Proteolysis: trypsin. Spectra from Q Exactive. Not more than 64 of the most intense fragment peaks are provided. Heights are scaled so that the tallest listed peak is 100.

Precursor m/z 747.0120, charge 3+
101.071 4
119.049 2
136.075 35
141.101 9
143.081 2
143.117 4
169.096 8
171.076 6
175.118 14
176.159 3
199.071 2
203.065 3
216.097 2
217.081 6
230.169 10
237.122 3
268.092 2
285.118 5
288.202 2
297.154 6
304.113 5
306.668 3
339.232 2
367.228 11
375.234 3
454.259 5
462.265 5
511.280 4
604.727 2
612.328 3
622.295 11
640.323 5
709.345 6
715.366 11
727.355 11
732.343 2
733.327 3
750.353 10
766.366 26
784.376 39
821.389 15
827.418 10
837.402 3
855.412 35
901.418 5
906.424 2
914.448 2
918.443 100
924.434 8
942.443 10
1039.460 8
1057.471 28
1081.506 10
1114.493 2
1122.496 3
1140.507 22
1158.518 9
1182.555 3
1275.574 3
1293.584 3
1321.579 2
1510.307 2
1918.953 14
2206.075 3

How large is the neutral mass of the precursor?
Neutral mass = 3 × (m/z − 1.00728) = 2238.014 Da.

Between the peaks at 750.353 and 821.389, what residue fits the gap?
The separation is 71.036, consistent with alanine (A) at residue mass 71.037.

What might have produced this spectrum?
[TMT6plex]-HSGESGASDTYPAQC[Carbamidomethyl]SSLR (99%)

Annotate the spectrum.
y1 (175.118) | y2 (288.202) | y3 (375.234) | y4 (462.265) | y5 (622.295) | y6 (750.353) | y7 (821.389) | y8 (918.443) | y9 (1081.506) | y10 (1182.555) | b1 (367.228) | b2 (454.259) | b3 (511.280) | b4 (640.323) | b5 (727.355) | b6 (784.376) | b7 (855.412) | b8 (942.443) | b9 (1057.471) | b10 (1158.518) | b11 (1321.579) | y6-H2O (732.343) | y6-NH3 (733.327) | y8-NH3 (901.418) | b5-H2O (709.345) | b6-H2O (766.366) | b7-H2O (837.402) | b8-H2O (924.434) | b9-H2O (1039.460) | b10-H2O (1140.507) | a1 (339.232) | a4 (612.328) | a7 (827.418) | a8 (914.448) | a11 (1293.584) | int. PA-CO (141.101) | int. PA (169.096) | int. ES-H2O (199.071) | int. SD (203.065) | int. SGA (216.097) | int. ES (217.081) | int. PAQ (297.154) | int. SDT (304.113) | Q immonium (101.071) | Y immonium (136.075) | cleaved tag (230.169)

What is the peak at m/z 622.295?
m/z 622.295 is labelled y5, which refers to the last 5 residues (CSSLR), charge 1+.

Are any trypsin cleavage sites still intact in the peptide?
No, none.

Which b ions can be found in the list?
b1, b2, b3, b4, b5, b6, b7, b8, b9, b10 and b11.